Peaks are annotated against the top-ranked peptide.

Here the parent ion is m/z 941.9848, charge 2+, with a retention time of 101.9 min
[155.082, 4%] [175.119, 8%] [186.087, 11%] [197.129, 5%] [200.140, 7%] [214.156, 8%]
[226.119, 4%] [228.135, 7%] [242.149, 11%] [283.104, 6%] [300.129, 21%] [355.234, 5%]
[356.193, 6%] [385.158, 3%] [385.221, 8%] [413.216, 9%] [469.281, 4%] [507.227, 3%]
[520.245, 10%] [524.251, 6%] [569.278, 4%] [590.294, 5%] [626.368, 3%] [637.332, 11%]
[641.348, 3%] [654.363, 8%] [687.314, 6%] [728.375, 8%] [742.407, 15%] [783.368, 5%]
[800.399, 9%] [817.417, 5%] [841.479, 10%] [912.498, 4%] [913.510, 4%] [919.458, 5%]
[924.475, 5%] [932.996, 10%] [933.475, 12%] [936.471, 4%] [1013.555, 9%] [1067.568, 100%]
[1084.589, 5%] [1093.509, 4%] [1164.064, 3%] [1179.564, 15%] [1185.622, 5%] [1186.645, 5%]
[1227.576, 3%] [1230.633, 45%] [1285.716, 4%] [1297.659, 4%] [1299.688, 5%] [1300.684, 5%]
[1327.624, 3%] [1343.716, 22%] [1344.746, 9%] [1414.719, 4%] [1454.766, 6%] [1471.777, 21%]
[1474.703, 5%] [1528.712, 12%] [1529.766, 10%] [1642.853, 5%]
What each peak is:
- 175.119: y1
- 214.156: a2
- 242.149: b2
- 355.234: b3
- 469.281: b4
- 641.348: y5
- 728.375: y6
- 912.498: y8
- 932.996: prec-H2O^2
- 933.475: prec-NH3^2
- 1013.555: y9
- 1067.568: y10-NH3
- 1084.589: y10
- 1185.622: y11
- 1299.688: y12
- 1300.684: y12 isotope
- 1414.719: y13
- 1528.712: y14
First choice: QLINDNTATALSYGVFR (prob. 0.99)
Mods: none; Calculated monoisotopic mass: 1881.9585 Da; Precursor mass error: -1.8 ppm; Share of listed intensity explained: 37%; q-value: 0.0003; Neutral mass: 1881.955 Da; Stretches of unproven order: Q1-L2, A10-L11, Y13-F16

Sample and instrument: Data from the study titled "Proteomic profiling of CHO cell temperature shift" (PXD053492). Origin (species): Cricetulus griseus. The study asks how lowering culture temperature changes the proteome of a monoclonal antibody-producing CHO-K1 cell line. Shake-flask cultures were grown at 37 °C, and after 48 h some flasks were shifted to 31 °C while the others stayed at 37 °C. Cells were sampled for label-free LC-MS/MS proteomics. Sample conditions: strain: CHO-K1 (monoclonal antibody producing); material: cells; medium: SFM-II; treatment: temperature shift to 31 °C. Protein digestion was performed with trypsin. The peptide ions were fragmented by HCD; the mass spectrometer was Orbitrap Eclipse.